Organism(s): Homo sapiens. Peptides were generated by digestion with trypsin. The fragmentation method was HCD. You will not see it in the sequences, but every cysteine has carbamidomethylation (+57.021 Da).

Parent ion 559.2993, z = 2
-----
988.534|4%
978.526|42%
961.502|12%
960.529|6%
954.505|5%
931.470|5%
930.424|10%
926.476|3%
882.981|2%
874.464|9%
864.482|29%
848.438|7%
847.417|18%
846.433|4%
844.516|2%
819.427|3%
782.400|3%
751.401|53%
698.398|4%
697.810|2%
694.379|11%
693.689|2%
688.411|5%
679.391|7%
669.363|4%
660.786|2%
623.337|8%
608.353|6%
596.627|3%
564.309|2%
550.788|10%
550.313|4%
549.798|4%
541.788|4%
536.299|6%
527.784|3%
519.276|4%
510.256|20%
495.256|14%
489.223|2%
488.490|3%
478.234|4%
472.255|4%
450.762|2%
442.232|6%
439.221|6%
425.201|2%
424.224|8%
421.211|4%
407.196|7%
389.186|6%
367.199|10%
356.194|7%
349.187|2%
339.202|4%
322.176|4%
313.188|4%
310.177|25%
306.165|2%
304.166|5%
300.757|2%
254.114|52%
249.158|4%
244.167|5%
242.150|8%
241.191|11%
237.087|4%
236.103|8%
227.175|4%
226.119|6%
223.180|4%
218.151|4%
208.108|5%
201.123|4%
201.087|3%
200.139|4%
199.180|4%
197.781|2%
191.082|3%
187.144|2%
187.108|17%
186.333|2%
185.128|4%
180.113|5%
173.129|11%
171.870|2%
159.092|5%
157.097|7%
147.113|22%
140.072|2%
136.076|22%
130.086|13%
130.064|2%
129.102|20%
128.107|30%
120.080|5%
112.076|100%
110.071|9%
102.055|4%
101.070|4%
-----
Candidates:
1) [+42.0106]-PNLGAIAEYK (prob. 0.99)
Modifications: acetylation on the N-terminus | Monoisotopic mass: 1116.5815 Da | Precursor mass error: +2.3 ppm | Matched intensity: 63% | Source protein: Structural maintenance of chromosomes protein 4 (SMC4, Q9NTJ3) | Residues: 1088-1097 | Species: Homo sapiens | Precursor neutral mass: 1116.584 Da | Residues whose order the peaks leave open: none
Fragment annotation: 102.055 immonium E | 112.076 a1 | 129.102 y1-H2O | 130.086 y1-NH3 | 136.076 immonium Y | 140.072 b1 | 147.113 y1 | 185.128 internal-AI | 201.087 internal-AE | 226.119 a2 | 236.103 b2-H2O | 237.087 b2-NH3 | 242.150 internal-LGA | 254.114 b2 | 310.177 y2 | 313.188 internal-GAIA | 339.202 a3 | 349.187 b3-H2O | 356.194 internal-NLGA | 367.199 b3 | 407.196 b4-NH3 | 421.211 y3-H2O | 424.224 b4 | 439.221 y3 | 478.234 b5-NH3 | 495.256 b5 | 510.256 y4 | 550.788 parent-NH3²⁺ | 623.337 y5 | 694.379 y6 | 751.401 y7 | 864.482 y8 | 960.529 y9-H2O | 961.502 y9-NH3 | 978.526 y9